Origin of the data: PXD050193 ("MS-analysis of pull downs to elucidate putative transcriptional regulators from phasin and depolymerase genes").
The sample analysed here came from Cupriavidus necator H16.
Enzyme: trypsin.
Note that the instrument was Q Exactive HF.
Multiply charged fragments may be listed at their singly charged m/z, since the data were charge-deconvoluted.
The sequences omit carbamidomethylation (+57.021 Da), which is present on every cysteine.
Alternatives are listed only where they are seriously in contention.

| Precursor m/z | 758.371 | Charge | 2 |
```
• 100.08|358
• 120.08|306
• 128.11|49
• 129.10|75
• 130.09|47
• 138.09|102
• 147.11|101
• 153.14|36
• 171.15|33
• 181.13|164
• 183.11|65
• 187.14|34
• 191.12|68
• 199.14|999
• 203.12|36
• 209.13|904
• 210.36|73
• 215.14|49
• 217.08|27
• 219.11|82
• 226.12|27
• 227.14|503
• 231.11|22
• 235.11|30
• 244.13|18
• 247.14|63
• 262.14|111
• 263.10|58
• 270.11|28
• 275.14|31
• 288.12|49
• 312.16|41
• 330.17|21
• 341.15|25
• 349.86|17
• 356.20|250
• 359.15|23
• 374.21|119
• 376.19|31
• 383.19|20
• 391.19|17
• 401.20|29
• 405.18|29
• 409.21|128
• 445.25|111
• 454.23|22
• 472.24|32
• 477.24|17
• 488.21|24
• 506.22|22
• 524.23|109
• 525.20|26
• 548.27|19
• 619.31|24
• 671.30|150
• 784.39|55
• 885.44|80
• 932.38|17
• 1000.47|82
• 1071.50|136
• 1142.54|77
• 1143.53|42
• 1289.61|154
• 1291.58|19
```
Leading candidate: [+26.0157]-VTFAADTLFDFDK (confidence 85%) / another sequence or form (confidence 15%)
Modifications: an acetaldehyde adduct on the N-terminus; Theoretical neutral mass: 1514.7293 Da; Source protein: OmpA family protein (H16_A0788, Q0KDI6); Residues: 94-106; Taxon: Cupriavidus necator; Order not shown by the fragments: V1-T2
Annotated peaks: 199.14 is a2, 209.13 is b2-18, 227.14 is b2, 120.08 is F immonium, 356.20 is b3-18, 1289.61 is y11, 671.30 is y5, 1071.50 is y9, 409.21 is y3, 374.21 is b3, 262.14 is y2, 445.25 is b4, 524.23 is y4, 147.11 is y1, 219.11 is internal FA, 1000.47 is y8, 885.44 is y7, 1142.54 is y10, 129.10 is y1-18, 191.12 is internal FA-28, 263.10 is internal FD, 784.39 is y6, 288.12 is internal ADT, 215.14 is internal TL, 130.09 is y1-17, 187.14 is internal TL-28, 376.19 is internal LFD, 235.11 is internal FD-28, 405.18 is internal FAAD, 401.20 is internal ADTL, 270.11 is internal ADT-18, 217.08 is internal DT, 525.20 is internal FDFD, 359.15 is internal AADT, 506.22 is y4-18, 244.13 is y2-18, 477.24 is internal DTLF, 391.19 is y3-18